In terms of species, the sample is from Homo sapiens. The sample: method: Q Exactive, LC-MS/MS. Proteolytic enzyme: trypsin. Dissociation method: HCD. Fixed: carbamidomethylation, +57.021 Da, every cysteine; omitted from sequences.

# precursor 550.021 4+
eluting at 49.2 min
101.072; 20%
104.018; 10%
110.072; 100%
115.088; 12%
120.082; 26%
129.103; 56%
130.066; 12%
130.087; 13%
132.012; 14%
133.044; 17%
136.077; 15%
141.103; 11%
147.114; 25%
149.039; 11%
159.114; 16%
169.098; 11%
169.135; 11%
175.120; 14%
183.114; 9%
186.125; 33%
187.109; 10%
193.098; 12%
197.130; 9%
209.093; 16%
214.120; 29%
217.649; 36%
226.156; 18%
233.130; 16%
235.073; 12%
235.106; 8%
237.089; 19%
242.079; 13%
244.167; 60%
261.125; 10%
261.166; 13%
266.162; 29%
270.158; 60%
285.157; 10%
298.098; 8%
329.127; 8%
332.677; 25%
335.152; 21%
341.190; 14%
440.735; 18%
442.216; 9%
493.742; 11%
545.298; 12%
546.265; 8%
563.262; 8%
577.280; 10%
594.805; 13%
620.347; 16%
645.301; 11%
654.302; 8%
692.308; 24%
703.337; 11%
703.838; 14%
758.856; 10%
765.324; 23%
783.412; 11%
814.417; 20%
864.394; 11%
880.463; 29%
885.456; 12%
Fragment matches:
147.114	y(1)
244.167	y(2)
620.347	y(5)
783.412	y(6)
880.463	y(7)
440.735	y(7) 2+
703.337	y(11) 2+
266.162	b(2)
332.677	b(6) 2+
129.103	y(1)-H2O
130.087	y(1)-NH3
226.156	y(2)-H2O
758.856	y(12)-NH3 2+
101.072	imm. Q
110.072	imm. H
120.082	imm. F
133.044	imm. C(cam)
136.077	imm. Y
703.838	y(11) 2+ 13C
Assignment: HKPVSN[Deamidated]QVECHPYFTQPK
How sure: 75%
Alternative assignments: HKPVSNQ[Deamidated]VECHPYFTQPK (15%)
Localization is not certain.
Protein: Aldo-keto reductase family 1 member D1 (AKR1D1, P51857)